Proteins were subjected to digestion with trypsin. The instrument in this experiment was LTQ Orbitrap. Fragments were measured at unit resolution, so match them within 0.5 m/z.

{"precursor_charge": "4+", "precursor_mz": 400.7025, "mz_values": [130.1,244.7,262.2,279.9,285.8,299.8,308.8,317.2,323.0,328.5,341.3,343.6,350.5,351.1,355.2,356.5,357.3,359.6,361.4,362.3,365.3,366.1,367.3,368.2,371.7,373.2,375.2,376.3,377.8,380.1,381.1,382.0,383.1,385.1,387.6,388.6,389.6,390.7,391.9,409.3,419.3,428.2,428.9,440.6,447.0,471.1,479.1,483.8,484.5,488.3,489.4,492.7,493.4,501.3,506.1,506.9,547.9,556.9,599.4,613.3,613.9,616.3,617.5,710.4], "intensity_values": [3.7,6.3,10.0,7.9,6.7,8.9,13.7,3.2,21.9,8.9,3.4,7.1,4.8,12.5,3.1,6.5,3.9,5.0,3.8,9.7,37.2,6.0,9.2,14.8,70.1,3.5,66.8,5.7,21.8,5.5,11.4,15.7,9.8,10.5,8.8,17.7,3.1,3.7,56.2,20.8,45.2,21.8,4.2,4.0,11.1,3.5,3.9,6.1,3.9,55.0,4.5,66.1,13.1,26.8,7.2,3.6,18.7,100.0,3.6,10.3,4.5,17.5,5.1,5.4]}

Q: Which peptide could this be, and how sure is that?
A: HHAHGDVTEQLLDK, confident

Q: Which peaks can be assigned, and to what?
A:
130.1 → y1-NH3
262.2 → y2
308.8 → y5++
371.7 → b10+++
375.2 → y3
376.3 → y3 M+1
377.8 → b7++
409.3 → b11+++
419.3 → b8-H2O++ or y11+++
428.2 → b8++
488.3 → y4
489.4 → y4 M+1
492.7 → b9++
547.9 → b10-H2O++
556.9 → b10++
613.3 → b11++
616.3 → y5
617.5 → y5 M+1

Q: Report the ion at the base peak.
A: m/z 556.9 represents b10++, namely the first 10 residues (HHAHGDVTEQ), charge 2+.